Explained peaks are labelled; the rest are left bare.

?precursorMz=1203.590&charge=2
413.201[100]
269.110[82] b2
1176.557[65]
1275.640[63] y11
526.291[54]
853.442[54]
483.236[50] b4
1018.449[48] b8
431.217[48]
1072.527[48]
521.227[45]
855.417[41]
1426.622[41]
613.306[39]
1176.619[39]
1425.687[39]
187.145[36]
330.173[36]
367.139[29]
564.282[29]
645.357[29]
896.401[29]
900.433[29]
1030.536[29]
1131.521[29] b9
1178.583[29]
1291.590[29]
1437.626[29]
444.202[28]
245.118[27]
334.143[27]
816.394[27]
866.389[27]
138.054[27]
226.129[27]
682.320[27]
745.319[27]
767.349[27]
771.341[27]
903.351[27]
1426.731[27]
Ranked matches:
1) MHITLC(+57.02)DFIVPWDTLSTTQK | 60%
2) another sequence or form | 40%

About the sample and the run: In terms of species, the sample is from Homo sapiens. Deep one-shot shotgun proteome profiling of an adult human dermal fibroblast cell line using a two-meter monolithic silica C18 capillary column without prefractionation. Triplicate measurements were merged to build a customised protein database for a project on iPS cells. Digestion: trypsin. Note that the instrument was TripleTOF 5600.